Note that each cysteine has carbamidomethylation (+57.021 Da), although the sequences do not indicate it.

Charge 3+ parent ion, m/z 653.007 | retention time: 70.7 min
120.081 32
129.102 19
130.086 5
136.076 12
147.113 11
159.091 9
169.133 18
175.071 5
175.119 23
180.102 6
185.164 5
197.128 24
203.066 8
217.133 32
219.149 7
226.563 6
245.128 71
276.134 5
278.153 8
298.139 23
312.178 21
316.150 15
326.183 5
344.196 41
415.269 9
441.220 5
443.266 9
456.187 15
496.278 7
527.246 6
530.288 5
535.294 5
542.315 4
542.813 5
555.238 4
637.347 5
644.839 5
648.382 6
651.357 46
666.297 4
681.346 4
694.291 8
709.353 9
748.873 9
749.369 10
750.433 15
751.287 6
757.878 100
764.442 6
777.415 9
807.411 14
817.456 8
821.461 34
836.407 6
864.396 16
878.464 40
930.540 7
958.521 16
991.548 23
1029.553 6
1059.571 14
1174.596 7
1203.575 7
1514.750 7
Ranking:
* VPFVPGWDTHGLPIEHR	0.99
PTMs: none; Calculated mass: 1956.0006 Da; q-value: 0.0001; Species: Fervidobacterium pennivorans
Peaks accounted for: 175.12: y1; 312.18: y2; 441.22: y3; 651.36: y5; 326.18: y5^2+; 764.44: y6; 821.46: y7; 958.52: y8; 1059.57: y9; 530.29: y9^2+; 1174.60: y10; 709.35: y12^2+; 1514.75: y13; 757.88: y13^2+; 807.41: y14^2+; 197.13: b2; 344.20: b3; 443.27: b4; 748.87: y13-H2O^2+; 749.37: y13-NH3^2+; 169.13: a2; 415.27: a4; 217.13: internal-PF-CO; 245.13: internal-PF; 456.19: internal-PGWD; 694.29: internal-PGWDTH; 120.08: imm F; 159.09: imm W

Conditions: Biological source: Fervidobacterium pennivorans DSM 9078. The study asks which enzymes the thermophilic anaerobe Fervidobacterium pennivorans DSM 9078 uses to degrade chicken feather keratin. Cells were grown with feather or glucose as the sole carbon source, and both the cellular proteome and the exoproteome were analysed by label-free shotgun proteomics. Digestion: trypsin. The data come from Orbitrap Exploris 480.